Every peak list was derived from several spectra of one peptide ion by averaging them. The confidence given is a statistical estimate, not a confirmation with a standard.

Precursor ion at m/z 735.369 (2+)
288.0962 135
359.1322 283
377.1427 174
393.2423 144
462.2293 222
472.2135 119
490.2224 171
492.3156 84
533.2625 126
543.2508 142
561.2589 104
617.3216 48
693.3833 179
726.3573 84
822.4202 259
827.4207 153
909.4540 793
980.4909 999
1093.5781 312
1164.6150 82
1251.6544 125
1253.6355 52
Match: SMSALASESNVFVK [0.99]
Modifications: none
Monoisotopic mass: 1468.7232 Da
Bond coverage: 9 of 13
Residues the ladder does not order: S1-M2, S9-N10, F12-K14
Matched peaks:
393.2423  y3+
492.3156  y4+
693.3833  y6+
822.4202  y7+
909.4540  y8+
980.4909  y9+
1093.5781  y10+
1164.6150  y11+
1251.6544  y12+
377.1427  b4+
490.2224  b5+
561.2589  b6+
617.3216  y12-H2O++
288.0962  b3-H2O+
359.1322  b4-H2O+
472.2135  b5-H2O+
543.2508  b6-H2O+
462.2293  a5+
533.2625  a6+
726.3573  prec-H2O++

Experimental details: Organism(s): Zea mays. Which fragmentation method? CID.